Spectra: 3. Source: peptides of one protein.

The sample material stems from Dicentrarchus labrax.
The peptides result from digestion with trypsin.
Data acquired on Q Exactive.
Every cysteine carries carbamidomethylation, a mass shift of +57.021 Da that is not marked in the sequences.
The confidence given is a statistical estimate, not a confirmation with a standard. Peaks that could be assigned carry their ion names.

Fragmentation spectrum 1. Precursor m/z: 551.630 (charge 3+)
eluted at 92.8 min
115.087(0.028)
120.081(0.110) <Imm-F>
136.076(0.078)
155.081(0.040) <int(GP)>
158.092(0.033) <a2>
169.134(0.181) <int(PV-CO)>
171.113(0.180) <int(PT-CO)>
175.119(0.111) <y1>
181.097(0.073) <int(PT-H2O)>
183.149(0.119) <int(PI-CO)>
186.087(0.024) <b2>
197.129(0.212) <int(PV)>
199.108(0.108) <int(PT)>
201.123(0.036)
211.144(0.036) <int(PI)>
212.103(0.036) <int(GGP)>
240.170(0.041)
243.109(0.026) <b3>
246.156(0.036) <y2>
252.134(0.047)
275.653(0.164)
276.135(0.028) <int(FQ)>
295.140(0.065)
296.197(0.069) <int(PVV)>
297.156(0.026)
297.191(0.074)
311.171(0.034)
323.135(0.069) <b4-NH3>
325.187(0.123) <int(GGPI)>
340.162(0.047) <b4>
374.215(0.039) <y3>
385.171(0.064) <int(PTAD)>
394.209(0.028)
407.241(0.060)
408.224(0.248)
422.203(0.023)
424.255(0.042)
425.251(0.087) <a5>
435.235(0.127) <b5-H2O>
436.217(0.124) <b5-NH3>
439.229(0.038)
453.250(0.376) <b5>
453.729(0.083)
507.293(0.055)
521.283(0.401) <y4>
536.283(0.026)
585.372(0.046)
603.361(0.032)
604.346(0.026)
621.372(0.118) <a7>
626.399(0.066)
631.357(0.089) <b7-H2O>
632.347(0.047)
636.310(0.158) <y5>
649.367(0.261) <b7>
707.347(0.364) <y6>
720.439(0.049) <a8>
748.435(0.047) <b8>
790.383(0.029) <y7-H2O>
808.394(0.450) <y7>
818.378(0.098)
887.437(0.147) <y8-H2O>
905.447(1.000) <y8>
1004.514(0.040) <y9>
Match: QGGPIPVVPTADFQAR
Conf.: confident, 99%

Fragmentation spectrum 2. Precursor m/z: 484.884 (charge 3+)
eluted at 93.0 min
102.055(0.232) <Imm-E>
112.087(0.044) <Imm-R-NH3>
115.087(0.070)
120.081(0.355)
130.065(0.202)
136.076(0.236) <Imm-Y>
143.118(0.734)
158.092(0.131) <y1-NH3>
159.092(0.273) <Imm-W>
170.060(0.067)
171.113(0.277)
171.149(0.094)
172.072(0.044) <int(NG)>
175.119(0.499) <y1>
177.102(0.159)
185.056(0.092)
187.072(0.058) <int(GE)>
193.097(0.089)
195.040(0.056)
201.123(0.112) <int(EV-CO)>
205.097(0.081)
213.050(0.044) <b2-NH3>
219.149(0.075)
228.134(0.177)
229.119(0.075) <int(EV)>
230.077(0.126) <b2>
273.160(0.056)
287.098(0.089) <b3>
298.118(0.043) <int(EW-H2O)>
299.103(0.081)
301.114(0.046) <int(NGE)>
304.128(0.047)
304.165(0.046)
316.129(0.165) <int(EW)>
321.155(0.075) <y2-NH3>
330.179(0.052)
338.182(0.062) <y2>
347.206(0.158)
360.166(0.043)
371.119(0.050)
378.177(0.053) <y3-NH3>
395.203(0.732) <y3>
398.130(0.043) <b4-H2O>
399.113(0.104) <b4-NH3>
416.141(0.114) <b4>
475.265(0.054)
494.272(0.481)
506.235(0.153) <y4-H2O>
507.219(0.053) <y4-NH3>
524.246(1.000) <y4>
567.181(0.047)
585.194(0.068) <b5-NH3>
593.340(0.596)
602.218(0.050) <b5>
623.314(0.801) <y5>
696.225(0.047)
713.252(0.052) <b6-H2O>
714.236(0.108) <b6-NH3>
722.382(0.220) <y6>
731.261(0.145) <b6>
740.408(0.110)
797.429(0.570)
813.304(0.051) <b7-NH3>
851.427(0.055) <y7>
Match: DNGEWEVVEGYR
Conf.: confident, 99%

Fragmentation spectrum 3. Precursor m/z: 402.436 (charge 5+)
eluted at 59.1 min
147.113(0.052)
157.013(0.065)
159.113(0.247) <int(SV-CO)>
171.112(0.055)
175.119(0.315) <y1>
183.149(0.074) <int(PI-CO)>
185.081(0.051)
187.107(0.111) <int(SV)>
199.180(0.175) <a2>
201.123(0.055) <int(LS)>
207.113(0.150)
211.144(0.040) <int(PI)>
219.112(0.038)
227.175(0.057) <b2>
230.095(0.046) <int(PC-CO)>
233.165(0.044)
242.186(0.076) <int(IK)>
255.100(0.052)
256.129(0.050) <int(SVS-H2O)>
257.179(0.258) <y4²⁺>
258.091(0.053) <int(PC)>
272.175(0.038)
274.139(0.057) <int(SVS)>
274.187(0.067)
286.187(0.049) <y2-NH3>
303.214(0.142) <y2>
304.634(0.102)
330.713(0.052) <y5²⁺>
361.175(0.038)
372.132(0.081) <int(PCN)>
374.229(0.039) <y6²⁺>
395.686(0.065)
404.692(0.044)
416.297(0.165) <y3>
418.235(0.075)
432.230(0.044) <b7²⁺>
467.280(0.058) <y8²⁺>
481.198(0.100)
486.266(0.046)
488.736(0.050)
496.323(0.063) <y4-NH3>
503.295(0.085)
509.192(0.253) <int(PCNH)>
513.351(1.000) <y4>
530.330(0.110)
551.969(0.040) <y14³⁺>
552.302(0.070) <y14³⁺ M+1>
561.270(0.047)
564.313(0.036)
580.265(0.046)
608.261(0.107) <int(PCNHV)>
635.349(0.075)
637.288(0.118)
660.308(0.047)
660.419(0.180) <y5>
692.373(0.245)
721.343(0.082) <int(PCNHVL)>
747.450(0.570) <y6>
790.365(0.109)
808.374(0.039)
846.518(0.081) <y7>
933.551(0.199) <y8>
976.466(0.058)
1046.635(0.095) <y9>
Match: IIKPCNHVLSVSFPIKR
Conf.: confident, 99%

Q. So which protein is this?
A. glutamate dehydrogenase [NAD(P)(+)] (glud1b, A0A8C4IDJ8).

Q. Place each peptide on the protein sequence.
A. IIKPCNHVLSVSFPIKR (92-108), DNGEWEVVEGYR (109-120), QGGPIPVVPTADFQAR (465-480).

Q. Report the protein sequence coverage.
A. A total of 45 of 542 residues (8%).